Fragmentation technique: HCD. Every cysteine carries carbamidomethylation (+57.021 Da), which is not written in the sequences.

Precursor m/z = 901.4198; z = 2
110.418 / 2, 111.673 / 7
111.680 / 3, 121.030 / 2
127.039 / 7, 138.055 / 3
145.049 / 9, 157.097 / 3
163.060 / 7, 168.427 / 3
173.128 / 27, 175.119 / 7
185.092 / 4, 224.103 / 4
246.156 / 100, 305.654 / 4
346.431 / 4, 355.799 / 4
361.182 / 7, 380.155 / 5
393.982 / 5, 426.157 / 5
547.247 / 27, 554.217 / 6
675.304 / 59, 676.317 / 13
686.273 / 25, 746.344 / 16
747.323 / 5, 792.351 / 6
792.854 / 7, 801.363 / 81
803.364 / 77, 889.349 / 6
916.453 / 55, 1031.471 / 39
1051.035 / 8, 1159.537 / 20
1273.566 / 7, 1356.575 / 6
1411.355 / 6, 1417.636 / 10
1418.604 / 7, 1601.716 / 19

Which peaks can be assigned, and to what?
| m/z | ion |
|---|---|
| 175.119 | y1 |
| 246.156 | y2 |
| 361.182 | y3 |
| 547.247 | y5 |
| 675.304 | y7 |
| 746.344 | y8 |
| 803.364 | y9 |
| 916.453 | y10 |
| 1031.471 | y11 |
| 1159.537 | y12 |
| 1273.566 | y13 |
| 1417.636 | y15 |
| 1601.716 | y17 |
| 801.363 | y17^2 |
| 792.351 | y17-H2O^2 |
| 792.854 | y17-NH3^2 |
| 173.128 | a2 |
| 157.097 | internal-PS-CO |
| 185.092 | internal-PS |

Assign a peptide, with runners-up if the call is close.
TVPSGSNQDLGAGAGEDAR, probability 99%

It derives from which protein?
Kallikrein-5 (KLK5, Q9Y337), residues 41 to 59.

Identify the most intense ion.
You are looking at y2 at m/z 246.156, which corresponds to the last 2 residues (AR), charge 1+.

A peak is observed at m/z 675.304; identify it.
That's y7 at m/z 675.304, in other words the last 7 residues (GAGEDAR), charge 1+.